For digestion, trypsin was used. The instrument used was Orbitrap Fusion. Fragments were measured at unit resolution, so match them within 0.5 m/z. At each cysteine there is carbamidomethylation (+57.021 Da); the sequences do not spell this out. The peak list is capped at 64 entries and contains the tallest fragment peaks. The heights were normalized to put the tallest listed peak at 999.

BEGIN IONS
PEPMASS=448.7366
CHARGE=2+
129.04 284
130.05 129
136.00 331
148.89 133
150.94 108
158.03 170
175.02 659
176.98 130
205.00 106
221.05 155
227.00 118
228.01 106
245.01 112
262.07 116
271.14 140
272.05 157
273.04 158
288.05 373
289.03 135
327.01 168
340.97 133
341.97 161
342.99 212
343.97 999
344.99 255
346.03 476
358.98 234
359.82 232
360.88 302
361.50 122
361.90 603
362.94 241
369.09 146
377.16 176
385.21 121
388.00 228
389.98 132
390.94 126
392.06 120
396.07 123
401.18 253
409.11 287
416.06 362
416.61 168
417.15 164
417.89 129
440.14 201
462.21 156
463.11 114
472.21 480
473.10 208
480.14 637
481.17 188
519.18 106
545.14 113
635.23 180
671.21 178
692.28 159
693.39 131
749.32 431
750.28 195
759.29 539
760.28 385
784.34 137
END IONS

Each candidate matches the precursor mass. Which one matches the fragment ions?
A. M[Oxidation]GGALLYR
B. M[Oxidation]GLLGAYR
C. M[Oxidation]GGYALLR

C, peptide M[Oxidation]GGYALLR. The counts of b and y ions that match are 6 for A, 5 for B and 9 for C.

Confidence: 99%
Explained peaks: 175.02 y1, 288.05 y2, 401.18 y3, 472.21 y4, 635.23 y5, 692.28 y6, 749.32 y7, 205.00 b2, 262.07 b3, 158.03 y1-NH3, 176.98 a2, 136.00 immonium Y, 473.10 y4 isotope, 750.28 y7 isotope